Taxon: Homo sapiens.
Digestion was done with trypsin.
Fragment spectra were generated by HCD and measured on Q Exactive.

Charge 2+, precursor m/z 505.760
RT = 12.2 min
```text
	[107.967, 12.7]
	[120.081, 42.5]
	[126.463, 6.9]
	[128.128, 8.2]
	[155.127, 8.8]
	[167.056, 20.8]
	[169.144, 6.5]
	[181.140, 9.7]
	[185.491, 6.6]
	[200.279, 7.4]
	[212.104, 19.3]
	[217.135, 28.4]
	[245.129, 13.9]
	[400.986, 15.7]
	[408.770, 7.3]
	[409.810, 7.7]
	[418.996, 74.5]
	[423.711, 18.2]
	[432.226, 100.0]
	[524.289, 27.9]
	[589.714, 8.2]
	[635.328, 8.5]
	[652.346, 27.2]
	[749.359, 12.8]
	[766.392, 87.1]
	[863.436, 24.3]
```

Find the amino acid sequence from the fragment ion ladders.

The 2+ precursor at m/z 505.760 corresponds to a neutral mass of 1009.505 Da.

Start at 19.018 (water plus a proton) and follow the y series from the C-terminus:
y1 181.140: +162.122 = R(+6.02)
y ion 524.289: +343.149 = a gap (residues unknown)
y ion 652.346: +128.057 = Q
y ion 766.392: +114.046 = N
y ion 863.436: +97.044 = P
From the final y ion to the full peptide (MH+): 147.08 = F

Reading, N- to C-terminus: FPNQ[343.149]R(+6) (unresolved stretches are given as masses).

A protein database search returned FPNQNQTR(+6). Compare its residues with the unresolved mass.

NQT accounts for the 343.149 gap (calc. 343.149).
Its calculated mass is 1009.504 Da, and the precursor gives 1009.505.

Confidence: 99%
Assigned peaks: y7(2+) (432.226) | y6 (766.392) | imm F (120.081) | a2 (217.135) | y4 (524.289) | y5 (652.346) | y7 (863.436) | int(PN) (212.104) | y7-NH3(2+) (423.711) | b2 (245.129) | y6-NH3 (749.359) | y1 (181.140) | y5-NH3 (635.328)